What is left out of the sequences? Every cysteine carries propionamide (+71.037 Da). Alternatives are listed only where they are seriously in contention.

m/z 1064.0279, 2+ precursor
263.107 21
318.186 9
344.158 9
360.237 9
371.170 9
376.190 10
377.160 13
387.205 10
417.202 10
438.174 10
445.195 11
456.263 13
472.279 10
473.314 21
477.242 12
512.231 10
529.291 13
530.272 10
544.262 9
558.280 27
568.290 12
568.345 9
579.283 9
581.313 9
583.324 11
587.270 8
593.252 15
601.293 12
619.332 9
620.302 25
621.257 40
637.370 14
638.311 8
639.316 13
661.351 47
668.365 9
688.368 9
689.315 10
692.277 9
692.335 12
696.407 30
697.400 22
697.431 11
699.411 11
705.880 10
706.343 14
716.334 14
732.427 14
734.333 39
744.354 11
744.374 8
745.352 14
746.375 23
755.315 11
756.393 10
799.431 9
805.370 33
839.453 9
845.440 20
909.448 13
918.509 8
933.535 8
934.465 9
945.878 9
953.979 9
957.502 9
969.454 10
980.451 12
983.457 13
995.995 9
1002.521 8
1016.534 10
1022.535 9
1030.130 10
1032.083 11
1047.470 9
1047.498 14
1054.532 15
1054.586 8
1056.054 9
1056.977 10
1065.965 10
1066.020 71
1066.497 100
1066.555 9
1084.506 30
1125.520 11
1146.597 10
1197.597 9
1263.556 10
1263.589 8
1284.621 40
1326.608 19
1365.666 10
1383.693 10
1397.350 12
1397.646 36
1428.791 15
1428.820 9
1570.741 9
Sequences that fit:
- LEDSLWVSLTDQHVQLP(+15.99)M (95%)
Chemical formula: C94H147N23O31S; Mass error: +2.7 ppm; Intensity explained: 21%; Bond coverage: 9 of 17; Organism: Homo sapiens; Precursor neutral mass: 2126.041 Da; Peptide ends: one end was not made by the enzyme; Order not fixed by the main ion series: L1-S4, D11-Q15, P17-M18
Explained peaks: 1066.497 [y9-H2O], 1284.621 [y11], 1084.506 [y9], 558.280 [b5], 263.107 [y2], 983.457 [y8], 744.354 [b6], 445.195 [b4], 376.190 [y3], 1365.666 [y12-H2O], 387.205 [int(SLW)], 1383.693 [y12], 934.465 [y16-NH3^2+], 1197.597 [y10]

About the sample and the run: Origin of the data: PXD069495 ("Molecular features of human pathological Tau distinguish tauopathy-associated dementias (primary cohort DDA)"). organism=Homo sapiens. Sample details: material: cerebral cortex; clinical group: chronic traumatic encephalopathy; extract: sarkosyl-insoluble fraction. Proteolytic enzyme: trypsin. Measurements were performed with timsTOF Pro as the instrument.